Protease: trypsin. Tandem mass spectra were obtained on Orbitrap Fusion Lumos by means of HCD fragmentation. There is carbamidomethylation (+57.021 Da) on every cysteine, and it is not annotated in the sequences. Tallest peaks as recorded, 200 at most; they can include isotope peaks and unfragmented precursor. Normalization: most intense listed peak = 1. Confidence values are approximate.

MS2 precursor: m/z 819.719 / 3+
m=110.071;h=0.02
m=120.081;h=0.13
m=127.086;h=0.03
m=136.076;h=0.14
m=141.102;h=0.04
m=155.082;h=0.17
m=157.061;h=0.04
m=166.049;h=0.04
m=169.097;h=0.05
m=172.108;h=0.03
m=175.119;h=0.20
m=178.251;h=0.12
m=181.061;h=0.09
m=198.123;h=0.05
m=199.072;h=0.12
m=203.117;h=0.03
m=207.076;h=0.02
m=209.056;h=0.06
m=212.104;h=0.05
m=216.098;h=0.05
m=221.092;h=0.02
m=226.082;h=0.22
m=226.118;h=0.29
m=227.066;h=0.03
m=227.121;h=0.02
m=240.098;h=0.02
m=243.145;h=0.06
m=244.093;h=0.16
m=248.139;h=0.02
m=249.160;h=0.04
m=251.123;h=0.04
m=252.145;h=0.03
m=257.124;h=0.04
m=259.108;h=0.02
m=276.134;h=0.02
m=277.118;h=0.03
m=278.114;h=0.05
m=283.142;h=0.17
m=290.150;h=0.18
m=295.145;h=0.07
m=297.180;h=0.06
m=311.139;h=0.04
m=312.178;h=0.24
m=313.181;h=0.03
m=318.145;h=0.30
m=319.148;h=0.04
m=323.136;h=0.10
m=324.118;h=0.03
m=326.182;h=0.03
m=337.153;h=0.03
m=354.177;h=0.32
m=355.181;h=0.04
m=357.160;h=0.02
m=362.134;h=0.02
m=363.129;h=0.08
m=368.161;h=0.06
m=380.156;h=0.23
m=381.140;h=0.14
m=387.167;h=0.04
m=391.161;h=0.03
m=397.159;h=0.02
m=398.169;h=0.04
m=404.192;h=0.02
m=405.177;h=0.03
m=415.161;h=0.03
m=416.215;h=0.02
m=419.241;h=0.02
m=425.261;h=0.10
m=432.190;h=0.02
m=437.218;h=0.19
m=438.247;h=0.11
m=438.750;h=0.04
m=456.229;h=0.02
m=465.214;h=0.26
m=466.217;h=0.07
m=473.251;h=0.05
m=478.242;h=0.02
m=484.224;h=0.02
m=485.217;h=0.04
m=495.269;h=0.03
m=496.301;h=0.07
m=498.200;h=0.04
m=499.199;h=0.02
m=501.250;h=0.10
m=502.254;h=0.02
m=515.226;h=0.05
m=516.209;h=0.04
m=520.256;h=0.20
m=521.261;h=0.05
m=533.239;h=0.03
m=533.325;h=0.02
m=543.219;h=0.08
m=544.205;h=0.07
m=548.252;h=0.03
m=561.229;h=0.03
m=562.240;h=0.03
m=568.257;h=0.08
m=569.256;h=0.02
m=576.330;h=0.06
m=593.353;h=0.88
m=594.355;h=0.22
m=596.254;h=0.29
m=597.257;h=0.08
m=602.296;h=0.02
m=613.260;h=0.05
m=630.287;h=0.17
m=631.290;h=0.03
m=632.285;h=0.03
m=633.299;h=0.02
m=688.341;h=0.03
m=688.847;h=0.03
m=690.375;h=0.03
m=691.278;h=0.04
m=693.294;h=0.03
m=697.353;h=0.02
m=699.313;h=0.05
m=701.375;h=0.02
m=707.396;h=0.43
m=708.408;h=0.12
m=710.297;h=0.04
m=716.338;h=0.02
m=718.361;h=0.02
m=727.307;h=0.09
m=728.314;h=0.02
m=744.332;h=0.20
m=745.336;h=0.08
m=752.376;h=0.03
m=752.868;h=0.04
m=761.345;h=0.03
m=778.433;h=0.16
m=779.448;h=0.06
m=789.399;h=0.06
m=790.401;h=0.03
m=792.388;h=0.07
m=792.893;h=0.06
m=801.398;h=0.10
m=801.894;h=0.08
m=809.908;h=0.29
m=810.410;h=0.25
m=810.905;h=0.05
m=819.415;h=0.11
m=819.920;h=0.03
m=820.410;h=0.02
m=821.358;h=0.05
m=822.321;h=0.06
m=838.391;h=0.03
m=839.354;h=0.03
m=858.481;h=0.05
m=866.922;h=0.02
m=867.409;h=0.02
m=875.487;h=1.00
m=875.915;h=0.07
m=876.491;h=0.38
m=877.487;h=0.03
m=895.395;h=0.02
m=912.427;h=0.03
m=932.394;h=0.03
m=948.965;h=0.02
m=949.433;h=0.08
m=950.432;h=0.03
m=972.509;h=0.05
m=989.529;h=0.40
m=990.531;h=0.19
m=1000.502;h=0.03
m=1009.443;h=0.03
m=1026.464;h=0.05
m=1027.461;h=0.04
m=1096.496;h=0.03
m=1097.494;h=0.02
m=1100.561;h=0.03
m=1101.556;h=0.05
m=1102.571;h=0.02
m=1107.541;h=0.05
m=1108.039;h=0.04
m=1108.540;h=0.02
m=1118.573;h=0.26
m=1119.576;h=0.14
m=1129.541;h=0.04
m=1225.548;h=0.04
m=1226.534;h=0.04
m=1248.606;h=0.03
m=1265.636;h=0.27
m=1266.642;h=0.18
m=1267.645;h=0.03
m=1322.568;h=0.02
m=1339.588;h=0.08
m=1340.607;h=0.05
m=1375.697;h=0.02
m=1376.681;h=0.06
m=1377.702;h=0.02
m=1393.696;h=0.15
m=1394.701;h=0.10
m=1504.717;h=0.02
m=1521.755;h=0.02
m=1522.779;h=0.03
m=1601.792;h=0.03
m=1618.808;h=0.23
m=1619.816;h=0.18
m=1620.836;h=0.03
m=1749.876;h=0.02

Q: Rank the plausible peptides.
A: ENPGYFMPQQFENPANPAIHR
P(correct): 99%
Other candidates: -

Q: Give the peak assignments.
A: 175.119 [y1] | 312.178 [y2] | 425.261 [y3] | 496.301 [y4] | 593.353 [y5] | 297.180 [y5++] | 707.396 [y6] | 778.433 [y7] | 875.487 [y8] | 438.247 [y8++] | 989.529 [y9] | 495.269 [y9++] | 1118.573 [y10] | 1265.636 [y11] | 1393.696 [y12] | 697.353 [y12++] | 1521.755 [y13] | 1618.808 [y14] | 809.908 [y14++] | 948.965 [y16++] | 1107.541 [y19++] | 244.093 [b2] | 398.169 [b4] | 561.229 [b5] | 1339.588 [b11] | 576.330 [y5-NH3] | 690.375 [y6-NH3] | 972.509 [y9-NH3] | 1100.561 [y10-H2O] | 1101.556 [y10-NH3] | 1248.606 [y11-NH3] | 1375.697 [y12-H2O] | 1376.681 [y12-NH3] | 688.341 [y12-H2O++] | 752.376 [y13-H2O++] | 752.868 [y13-NH3++] | 1601.792 [y14-NH3] | 801.398 [y14-NH3++] | 866.922 [y15-NH3++] | 226.082 [b2-H2O] | 227.066 [b2-NH3] | 323.136 [b3-H2O] | 324.118 [b3-NH3] | 380.156 [b4-H2O] | 381.140 [b4-NH3] | 543.219 [b5-H2O] | 544.205 [b5-NH3] | 691.278 [b6-NH3] | 822.321 [b7-NH3] | 216.098 [a2] | 533.239 [a5] | 127.086 [internal PG-CO] | 141.102 [internal PA-CO] | 155.082 [internal PG] | 169.097 [internal PA] | 198.123 [internal PQ-CO] | 212.104 [internal NP] | 221.092 [internal GY] | 226.118 [internal PQ] | 248.139 [internal QF-CO] | 257.124 [internal QQ] | 259.108 [internal FE-H2O] | 276.134 [internal QF] | 277.118 [internal FE] | 283.142 [internal NPA] | 311.139 [internal YF] | 318.145 [internal PGY] | 354.177 [internal PQQ] | 357.160 [internal MPQ] | 368.161 [internal GYF] | 387.167 [internal QFE-H2O] | 391.161 [internal FEN] | 404.192 [internal QQF] | 405.177 [internal QFE] | 419.241 [internal PAIH] | 432.190 [internal NPGY] | 465.214 [internal PGYF] | 485.217 [internal MPQQ] | 499.199 [internal GYFM] | 501.250 [internal PQQF] | 596.254 [internal PGYFM] | 630.287 [internal PQQFE] | 744.332 [internal PQQFEN] | 110.071 [imm(H)] | 120.081 [imm(F)] | 136.076 [imm(Y)] | 227.121 [internal PQ iso1] | 313.181 [y2 iso1] | 319.148 [internal PGY iso1] | 355.181 [internal PQQ iso1] | 438.750 [y8++ iso1] | 466.217 [internal PGYF iso1] | 502.254 [internal PQQF iso1] | 594.355 [y5 iso1] | 597.257 [internal PGYFM iso1] | 631.290 [internal PQQFE iso1] | 688.847 [y12-H2O++ iso1] | 745.336 [internal PQQFEN iso1] | 801.894 [y14-NH3++ iso1] | 810.410 [y14++ iso1] | 810.905 [y14++ iso2] | 876.491 [y8 iso1] | 877.487 [y8 iso2] | 990.531 [y9 iso1] | 1108.039 [y19++ iso1] | 1108.540 [y19++ iso2] | 1119.576 [y10 iso1] | 1266.642 [y11 iso1] | 1267.645 [y11 iso2] | 1394.701 [y12 iso1] | 1619.816 [y14 iso1]

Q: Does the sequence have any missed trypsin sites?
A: None.

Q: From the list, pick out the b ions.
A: b2, b4, b5 and b11.

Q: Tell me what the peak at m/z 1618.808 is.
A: Ion y14 is the peak at m/z 1618.808: the last 14 residues (PQQFENPANPAIHR), charge 1+.

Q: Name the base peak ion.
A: The signal at m/z 875.487 corresponds to y8, namely the last 8 residues (PANPAIHR), charge 1+.